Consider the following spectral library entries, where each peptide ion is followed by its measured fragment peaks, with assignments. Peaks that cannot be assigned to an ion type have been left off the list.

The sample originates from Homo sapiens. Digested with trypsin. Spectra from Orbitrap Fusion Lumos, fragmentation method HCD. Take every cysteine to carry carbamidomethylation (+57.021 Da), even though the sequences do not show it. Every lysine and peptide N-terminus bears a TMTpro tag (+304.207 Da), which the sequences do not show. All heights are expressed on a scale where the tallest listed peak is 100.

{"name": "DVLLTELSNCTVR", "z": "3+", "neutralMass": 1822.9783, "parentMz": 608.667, "peaks": [[175.118, 9, "y1"], [197.128, 10, "internal LT-H2O"], [201.123, 2, "internal LS"], [203.102, 5, "internal TE-CO"], [213.086, 5, "internal TE-H2O"], [215.138, 3, "internal LT"], [231.097, 8, "internal TE"], [274.187, 4, "y2"], [305.214, 2, "tag ion"], [375.235, 5, "y3"], [420.241, 15, "b1"], [425.215, 2, "y7++"], [491.314, 3, "a2"], [519.309, 46, "b2"], [535.265, 10, "y4"], [602.663, 2, "parent-H2O+++"], [604.398, 6, "a3"], [632.282, 3, "y5-NH3"], [632.393, 100, "b3"], [649.308, 21, "y5"], [717.482, 2, "a4"], [718.329, 3, "y6-H2O"], [719.314, 4, "y6-NH3"], [736.340, 77, "y6"], [745.477, 35, "b4"], [828.514, 14, "b5-H2O"], [831.413, 2, "y7-H2O"], [832.402, 2, "y7-NH3"], [846.525, 9, "b5"], [849.424, 46, "y7"], [957.556, 5, "b6-H2O"], [960.454, 4, "y8-H2O"], [975.567, 18, "b6"], [978.466, 27, "y8"], [1061.502, 3, "y9-H2O"], [1062.497, 3, "y9-NH3"], [1079.513, 31, "y9"], [1174.586, 2, "y10-H2O"], [1192.597, 4, "y10"]]}
Probability correct: 0.99

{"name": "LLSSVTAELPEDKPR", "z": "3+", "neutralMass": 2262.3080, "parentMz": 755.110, "peaks": [[175.119, 5, "y1"], [272.171, 10, "y2"], [302.133, 4, "internal TAE"], [305.214, 11, "tag ion"], [352.740, 33, "y3++"], [390.303, 6, "a1"], [410.254, 6, "y4++"], [418.298, 29, "b1"], [514.788, 6, "y6-NH3++"], [523.301, 22, "y6++"], [531.382, 21, "b2"], [579.842, 22, "y7++"], [618.414, 8, "b3"], [687.436, 7, "b4-H2O"], [704.472, 14, "y3"], [705.445, 15, "b4"], [730.406, 7, "y10++"], [786.501, 6, "b5-H2O"], [804.514, 19, "b5"], [871.482, 10, "internal PEDKP"], [905.561, 9, "b6"], [923.512, 12, "y14++"], [958.588, 7, "b7-H2O"], [976.597, 9, "b7"], [996.576, 5, "b13++"], [1028.568, 10, "y6-NH3"], [1045.594, 100, "y6"], [1105.640, 33, "b8"], [1158.678, 20, "y7"], [1218.726, 9, "b9"], [1287.722, 17, "y8"], [1358.757, 14, "y9"], [1459.805, 22, "y10"], [1559.850, 9, "b12"], [1714.934, 5, "y13-H2O"], [1732.944, 6, "y13"]]}
Probability correct: 0.99

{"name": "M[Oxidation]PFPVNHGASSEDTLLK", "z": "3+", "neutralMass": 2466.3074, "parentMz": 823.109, "peaks": [[110.071, 26, "immonium H"], [195.087, 6, "internal HG"], [224.114, 7, "internal NH-CO"], [252.109, 8, "internal NH"], [305.214, 18, "tag ion"], [311.171, 13, "internal PVN"], [451.320, 100, "y1"], [452.249, 56, "b1"], [564.404, 77, "y2"], [572.300, 16, "b7++"], [600.811, 31, "b8++"], [632.372, 45, "b3-CH4SO"], [636.330, 19, "b9++"], [668.375, 10, "a3"], [670.840, 6, "b10-H2O++"], [677.488, 32, "y3"], [679.846, 9, "b10++"], [696.370, 41, "b3"], [722.391, 5, "y11-H2O++"], [731.397, 31, "y11++"], [778.535, 43, "y4"], [787.883, 7, "b12++"], [788.418, 11, "y12++"], [801.777, 78, "parent-CH4SO+++"], [817.104, 8, "parent-H2O+++"], [828.493, 24, "b5-CH4SO"], [845.396, 14, "b13++"], [864.496, 5, "a5"], [886.479, 28, "y14++"], [886.914, 14, "b14-H2O++"], [892.491, 18, "b5"], [893.562, 32, "y5"], [895.919, 12, "b14++"], [942.536, 35, "b6-CH4SO"], [943.457, 5, "b15-H2O++"], [952.463, 7, "b15++"], [1006.534, 35, "b6"], [1008.539, 23, "y16++"], [1022.604, 18, "y6"], [1079.594, 9, "b7-CH4SO"], [1080.594, 9, "b7-CH4SO 13C"], [1109.636, 22, "y7"], [1178.658, 5, "y8-H2O"], [1196.668, 38, "y8"], [1267.705, 19, "y9"], [1324.727, 47, "y10"], [1461.785, 8, "y11"]]}
Probability correct: 0.99

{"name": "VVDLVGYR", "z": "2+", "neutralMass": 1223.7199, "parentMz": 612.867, "peaks": [[136.075, 41, "immonium Y"], [158.092, 7, "y1-NH3"], [175.118, 34, "y1"], [305.214, 22, "tag ion"], [321.155, 6, "y2-NH3"], [376.288, 7, "a1"], [378.176, 10, "y3-NH3"], [404.282, 28, "b1"], [603.861, 8, "parent-H2O++"], [607.355, 100, "y5"], [618.377, 64, "b3"], [722.381, 6, "y6"], [731.461, 24, "b4"], [821.451, 25, "y7"], [830.529, 25, "b5"], [887.551, 20, "b6"], [1050.605, 9, "b7"]]}
Probability correct: 0.99